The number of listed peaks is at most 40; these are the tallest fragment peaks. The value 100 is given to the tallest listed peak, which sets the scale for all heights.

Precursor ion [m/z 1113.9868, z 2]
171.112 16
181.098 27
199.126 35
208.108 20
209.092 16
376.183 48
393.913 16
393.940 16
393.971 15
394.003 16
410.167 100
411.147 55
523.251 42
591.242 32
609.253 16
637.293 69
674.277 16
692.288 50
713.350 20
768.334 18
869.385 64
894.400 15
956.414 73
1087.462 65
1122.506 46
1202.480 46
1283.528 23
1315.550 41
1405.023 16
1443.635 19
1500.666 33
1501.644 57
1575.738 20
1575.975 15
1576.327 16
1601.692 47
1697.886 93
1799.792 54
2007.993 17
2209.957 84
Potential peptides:
* QPSDPTTGQIDMSTMNFNDK: 0.99
Chemical formula: C91H143N25O36S2; Calculated mass: 2225.9569 Da; Precursor error: +1.0 ppm; Intensity explained: 60%; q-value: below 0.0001; Observed mass: 2225.959 Da; Stretches of unproven order: Q1-D4, P5-T6, N18-K20
Peak assignments: 410.17 -> b4-H2O+, 956.41 -> y8+, 637.29 -> y5+, 1087.46 -> y9+, 869.39 -> y7+, 411.15 -> b4-NH3+, 1799.79 -> y16+, 376.18 -> y3+, 1601.69 -> y14+, 1202.48 -> y10+, 1122.51 -> b11-H2O+, 523.25 -> y4+, 1315.55 -> y11+, 1500.67 -> y13+, 208.11 -> b2-H2O+, 1443.64 -> y12+, 768.33 -> y6+, 209.09 -> b2-NH3+, 609.25 -> b6-NH3+, 894.40 -> b9-H2O+

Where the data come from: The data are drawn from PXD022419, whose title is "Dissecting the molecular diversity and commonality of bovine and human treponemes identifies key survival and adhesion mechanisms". Comparative genomics of bovine digital dermatitis treponemes, human treponemes and a bovine gastrointestinal treponeme, supported by shotgun proteomics of the sequenced strains grown in routine culture. Proteomes were used to confirm expression of genes unique to bovine strains, such as the phosphate utilisation cluster and the mannuronic acid sugar pathway. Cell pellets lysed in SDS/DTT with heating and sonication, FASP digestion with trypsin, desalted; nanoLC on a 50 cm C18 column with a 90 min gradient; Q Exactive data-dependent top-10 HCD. Experimental condition: organism: Treponema phagedenis; material: cell pellet. Digestion protease: trypsin. The instrument was Q Exactive.